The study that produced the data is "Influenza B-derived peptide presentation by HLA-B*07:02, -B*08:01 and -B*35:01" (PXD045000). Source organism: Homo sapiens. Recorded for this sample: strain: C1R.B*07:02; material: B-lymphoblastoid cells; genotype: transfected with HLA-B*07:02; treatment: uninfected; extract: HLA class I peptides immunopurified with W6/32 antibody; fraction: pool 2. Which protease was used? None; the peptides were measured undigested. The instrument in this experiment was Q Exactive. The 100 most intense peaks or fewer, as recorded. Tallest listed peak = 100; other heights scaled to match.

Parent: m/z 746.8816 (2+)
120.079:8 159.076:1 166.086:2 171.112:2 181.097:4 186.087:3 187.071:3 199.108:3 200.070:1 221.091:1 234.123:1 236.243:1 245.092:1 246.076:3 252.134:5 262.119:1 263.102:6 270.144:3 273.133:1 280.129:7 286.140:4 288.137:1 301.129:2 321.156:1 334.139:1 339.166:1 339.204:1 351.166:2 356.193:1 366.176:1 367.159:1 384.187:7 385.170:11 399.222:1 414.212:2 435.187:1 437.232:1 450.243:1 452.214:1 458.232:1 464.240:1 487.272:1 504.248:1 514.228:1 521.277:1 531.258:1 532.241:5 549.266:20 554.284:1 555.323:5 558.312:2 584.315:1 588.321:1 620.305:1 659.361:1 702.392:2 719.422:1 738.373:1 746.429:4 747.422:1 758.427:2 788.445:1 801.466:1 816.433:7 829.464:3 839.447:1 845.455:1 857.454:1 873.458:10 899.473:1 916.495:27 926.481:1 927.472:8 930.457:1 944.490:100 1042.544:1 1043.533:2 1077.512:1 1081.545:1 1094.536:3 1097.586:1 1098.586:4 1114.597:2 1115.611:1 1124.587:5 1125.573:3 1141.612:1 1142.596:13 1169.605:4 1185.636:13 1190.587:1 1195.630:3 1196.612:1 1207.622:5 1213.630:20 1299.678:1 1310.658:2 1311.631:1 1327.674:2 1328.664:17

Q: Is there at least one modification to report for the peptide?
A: No modification to report.

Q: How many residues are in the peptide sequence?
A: 14 residues.

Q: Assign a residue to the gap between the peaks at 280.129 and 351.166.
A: Peak-to-peak difference 71.037; matches alanine (A), residue mass 71.037.

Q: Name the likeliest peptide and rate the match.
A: DAVLRFNGAPTANF
Probability: 0.99

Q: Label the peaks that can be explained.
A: 166.086 [y_1], 280.129 [y_2], 351.166 [y_3], 452.214 [y_4], 549.266 [y_5], 620.305 [y_6], 1094.536 [y_10], 1207.622 [y_11], 187.071 [b_2], 286.140 [b_3], 399.222 [b_4], 555.323 [b_5], 702.392 [b_6], 816.433 [b_7], 873.458 [b_8], 437.232 [b_8 2+], 944.490 [b_9], 521.277 [b_10 2+], 1142.596 [b_11], 1213.630 [b_12], 1327.674 [b_13], 262.119 [y_2-H2O], 263.102 [y_2-NH3], 334.139 [y_3-NH3], 435.187 [y_4-NH3], 531.258 [y_5-H2O], 532.241 [y_5-NH3], 1077.512 [y_10-NH3], 1190.587 [y_11-NH3], 926.481 [b_9-H2O], 927.472 [b_9-NH3], 464.240 [b_9-NH3 2+], 1124.587 [b_11-H2O], 1125.573 [b_11-NH3], 1195.630 [b_12-H2O], 1196.612 [b_12-NH3], 1310.658 [b_13-NH3], 159.076 [a_2], 788.445 [a_7], 916.495 [a_9], 1114.597 [a_11], 1185.636 [a_12], 1299.678 [a_13], 738.373 [precursor-NH3 2+], 171.112 [internal-AV], 181.097 [internal-PT-H2O], 186.087 [internal-AN], 199.108 [internal-PT], 252.134 [internal-APT-H2O], 270.144 [internal-APT], 384.187 [internal-PTAN], 120.079 [F immonium]

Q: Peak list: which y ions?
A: y1, y2, y3, y4, y5, y6, y10 and y11.